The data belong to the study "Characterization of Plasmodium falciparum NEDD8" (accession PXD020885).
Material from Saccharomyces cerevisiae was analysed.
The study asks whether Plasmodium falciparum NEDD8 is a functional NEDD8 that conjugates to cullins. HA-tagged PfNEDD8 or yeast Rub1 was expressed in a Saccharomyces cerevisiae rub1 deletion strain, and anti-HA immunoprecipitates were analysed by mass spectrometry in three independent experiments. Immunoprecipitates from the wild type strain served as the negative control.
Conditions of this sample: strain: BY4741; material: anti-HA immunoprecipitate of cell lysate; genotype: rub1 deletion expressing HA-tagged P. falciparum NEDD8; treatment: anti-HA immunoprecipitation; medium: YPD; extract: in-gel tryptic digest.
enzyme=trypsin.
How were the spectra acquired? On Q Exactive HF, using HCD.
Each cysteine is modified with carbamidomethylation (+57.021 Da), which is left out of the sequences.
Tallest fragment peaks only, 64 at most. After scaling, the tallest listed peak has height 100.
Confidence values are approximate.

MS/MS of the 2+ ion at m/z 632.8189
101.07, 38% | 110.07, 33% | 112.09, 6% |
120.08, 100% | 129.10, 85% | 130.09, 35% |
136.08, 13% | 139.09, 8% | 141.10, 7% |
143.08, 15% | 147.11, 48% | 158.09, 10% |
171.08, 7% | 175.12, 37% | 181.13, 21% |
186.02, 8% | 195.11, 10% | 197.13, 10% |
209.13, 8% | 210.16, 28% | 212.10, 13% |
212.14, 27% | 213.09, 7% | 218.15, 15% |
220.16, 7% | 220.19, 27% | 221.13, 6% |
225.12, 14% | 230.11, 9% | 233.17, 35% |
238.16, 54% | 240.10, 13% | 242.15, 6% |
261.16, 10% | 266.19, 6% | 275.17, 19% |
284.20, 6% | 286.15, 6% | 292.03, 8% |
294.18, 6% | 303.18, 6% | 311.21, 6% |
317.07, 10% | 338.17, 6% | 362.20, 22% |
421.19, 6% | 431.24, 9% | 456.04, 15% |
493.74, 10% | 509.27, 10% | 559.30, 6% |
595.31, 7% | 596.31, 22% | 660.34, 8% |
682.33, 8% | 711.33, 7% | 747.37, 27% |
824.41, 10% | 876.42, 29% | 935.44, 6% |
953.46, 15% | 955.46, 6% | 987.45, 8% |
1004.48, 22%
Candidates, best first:
1. FLQESTQQQR, 0.99
PTMs: none
Calculated mass: 1263.6208 Da
Precursor error: +2.0 ppm
Explained intensity: 33%
Bond coverage: 8 of 9
Source protein: SAGA complex/transcription factor TFIID complex subunit TAF12 (TAF12, Q03761)
Position in protein: 238-247
Protein's organism: Saccharomyces cerevisiae
Residues the ladder does not order: F1-L2
Peak assignments: Imm-Q (101.07), Imm-R-NH3 (112.09), Imm-F (120.08), y1-NH3 (158.09), y1 (175.12), a2 (233.17), b2 (261.16), y2-NH3 (286.15), y2 (303.18), y3 (431.24), y8-H2O^2 (493.74), y4 (559.30), y5 (660.34), y6 (747.37), y7 (876.42), y8-NH3 (987.45), y8 (1004.48)